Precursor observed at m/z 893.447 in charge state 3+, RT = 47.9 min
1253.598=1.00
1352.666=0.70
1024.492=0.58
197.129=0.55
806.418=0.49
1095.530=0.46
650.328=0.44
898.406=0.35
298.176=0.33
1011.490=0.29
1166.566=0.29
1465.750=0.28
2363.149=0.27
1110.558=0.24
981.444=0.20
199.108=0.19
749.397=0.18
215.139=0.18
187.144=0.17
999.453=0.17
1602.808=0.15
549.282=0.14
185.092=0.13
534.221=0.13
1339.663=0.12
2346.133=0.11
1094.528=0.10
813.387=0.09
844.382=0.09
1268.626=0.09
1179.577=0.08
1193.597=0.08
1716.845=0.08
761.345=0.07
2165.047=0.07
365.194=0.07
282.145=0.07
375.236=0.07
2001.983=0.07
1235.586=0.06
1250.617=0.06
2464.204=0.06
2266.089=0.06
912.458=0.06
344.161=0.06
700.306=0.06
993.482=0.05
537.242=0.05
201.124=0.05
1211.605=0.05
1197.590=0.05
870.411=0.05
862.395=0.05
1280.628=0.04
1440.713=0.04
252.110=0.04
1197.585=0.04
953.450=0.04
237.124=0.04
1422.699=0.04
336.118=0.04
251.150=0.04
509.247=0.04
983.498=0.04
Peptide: LTTPTYGDLNHLVSAAMSGVTC(+71.04)SLR
Posterior probability: 0.90
Mods: propionamide on C22 | Intensity explained: 72% | Bond coverage: 18 of 24 | Organism: Plasmodium falciparum | Observed mass: 2677.319 Da | Order not shown by the fragments: L1-T2, G7-L9, M17-S18, S23-R25
Fragment assignments: y3 375.236 | y4 549.282 | y5 650.328 | y6 749.397 | y7 806.418 | y9 1024.492 | y10 1095.530 | y11 1166.566 | y12 1253.598 | y13 1352.666 | y14 1465.750 | y15 1602.808 | y16 1716.845 | y19 2001.983 | y20 2165.047 | y21 2266.089 | y22 2363.149 | y23 2464.204 | b2 215.139 | y12-H2O 1235.586 | y22-NH3 2346.133 | b2-H2O 197.129 | b3-H2O 298.176 | a2 187.144 | parent^2+ 1339.663 | internal TP 199.108 | internal VT 201.124 | internal HL 251.150 | internal NH 252.110 | internal YGD 336.118 | internal LNH 365.194 | internal PTYGD 534.221

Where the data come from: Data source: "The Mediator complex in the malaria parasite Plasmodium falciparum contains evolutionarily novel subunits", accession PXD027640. The sample is from Plasmodium falciparum 3D7. Digestion was done with trypsin. Spectra were acquired on Q Exactive.